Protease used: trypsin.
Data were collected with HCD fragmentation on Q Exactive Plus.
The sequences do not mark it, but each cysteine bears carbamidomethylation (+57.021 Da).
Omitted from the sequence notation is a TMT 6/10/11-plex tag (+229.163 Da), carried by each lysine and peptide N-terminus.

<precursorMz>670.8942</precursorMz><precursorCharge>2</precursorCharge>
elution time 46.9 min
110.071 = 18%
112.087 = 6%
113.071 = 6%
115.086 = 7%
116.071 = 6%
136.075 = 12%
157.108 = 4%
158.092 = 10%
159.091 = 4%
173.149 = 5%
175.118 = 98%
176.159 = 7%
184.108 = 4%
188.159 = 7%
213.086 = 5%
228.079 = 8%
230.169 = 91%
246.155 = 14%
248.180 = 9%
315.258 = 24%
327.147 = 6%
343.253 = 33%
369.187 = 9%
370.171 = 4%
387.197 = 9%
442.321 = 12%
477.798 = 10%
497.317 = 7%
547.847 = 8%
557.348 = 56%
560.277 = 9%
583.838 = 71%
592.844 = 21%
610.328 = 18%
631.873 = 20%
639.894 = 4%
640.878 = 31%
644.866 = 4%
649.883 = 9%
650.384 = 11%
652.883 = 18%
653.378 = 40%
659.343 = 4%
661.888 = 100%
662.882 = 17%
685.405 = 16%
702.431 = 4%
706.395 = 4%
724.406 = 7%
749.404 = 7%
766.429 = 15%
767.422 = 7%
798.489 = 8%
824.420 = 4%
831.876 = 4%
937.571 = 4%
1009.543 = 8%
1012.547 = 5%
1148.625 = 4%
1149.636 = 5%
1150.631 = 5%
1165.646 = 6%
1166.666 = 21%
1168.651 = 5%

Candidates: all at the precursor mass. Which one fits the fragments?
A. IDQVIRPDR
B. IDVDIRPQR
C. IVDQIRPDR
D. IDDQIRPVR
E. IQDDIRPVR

C fits best. b and y ions that find a matching peak: 8 for A, 5 for B, 10 for C, 4 for D and 4 for E.

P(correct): 99%
Peak assignments:
175.118	y1
387.197	y3
343.253	b1
442.321	b2
557.348	b3
685.405	b4
798.489	b5
477.798	b6^2
1166.666	b8
583.838	b8^2
157.108	y1-H2O
158.092	y1-NH3
369.187	y3-H2O
370.171	y3-NH3
766.429	y6-H2O
937.571	b6-NH3
1149.636	b8-NH3
315.258	a1
661.888	prec-H2O^2
213.086	internal PD
112.087	immonium R-NH3
230.169	tag ion
1150.631	b8-NH3+i